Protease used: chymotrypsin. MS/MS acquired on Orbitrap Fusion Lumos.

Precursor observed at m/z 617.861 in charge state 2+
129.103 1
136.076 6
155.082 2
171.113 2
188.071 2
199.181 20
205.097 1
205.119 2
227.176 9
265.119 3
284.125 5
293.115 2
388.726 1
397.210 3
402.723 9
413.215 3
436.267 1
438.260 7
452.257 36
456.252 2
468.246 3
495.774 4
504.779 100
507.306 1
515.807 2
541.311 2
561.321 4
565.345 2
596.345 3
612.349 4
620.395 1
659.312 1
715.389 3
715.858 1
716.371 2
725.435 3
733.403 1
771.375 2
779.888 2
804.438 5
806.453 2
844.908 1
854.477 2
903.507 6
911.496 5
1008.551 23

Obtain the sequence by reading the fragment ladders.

Precursor at m/z 617.861 and 2+, hence neutral mass 1233.707 Da.

y series read C-terminus first; origin at water plus a proton (19.018):
y2 205.119: +186.101 = a gap, perhaps S + V
y4 413.215: +208.096 = a gap, perhaps A + H
y5 541.311: +128.096 = K
y6 612.349: +71.038 = A
y7 725.435: +113.086 = L/I
y8 854.477: +129.042 = E
y9 911.496: +57.019 = G
y10 1008.551: +97.055 = P
From the final y ion to the full peptide (MH+): 226.16 = possibly L/I + L/I

These steps get as far as [226.16 Da]PGELAK[208.096 Da][186.101 Da], leaving the gaps open. L = Leu or Ile.

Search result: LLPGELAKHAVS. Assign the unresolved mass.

Gap 226.16 -> LL (226.168)
Gap 208.096 -> HA (208.096)
Gap 186.101 -> VS (186.100)
The whole peptide comes to 1233.708 Da, against 1233.707 measured.

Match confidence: firm, 99%
Assignments:
155.082 int(PG)
171.113 int(AV)
199.181 a2
205.119 y2
227.176 b2
284.125 int(PGE)
397.210 int(LPGE)
413.215 y4
436.267 int(KHAV)
456.252 y9(2+)
468.246 int(PGELA)
495.774 y10-H2O(2+)
504.779 y10(2+)
515.807 b10(2+)
541.311 y5
561.321 y11(2+)
565.345 b11(2+)
596.345 int(PGELAK)
612.349 y6
725.435 y7
854.477 y8
911.496 y9
1008.551 y10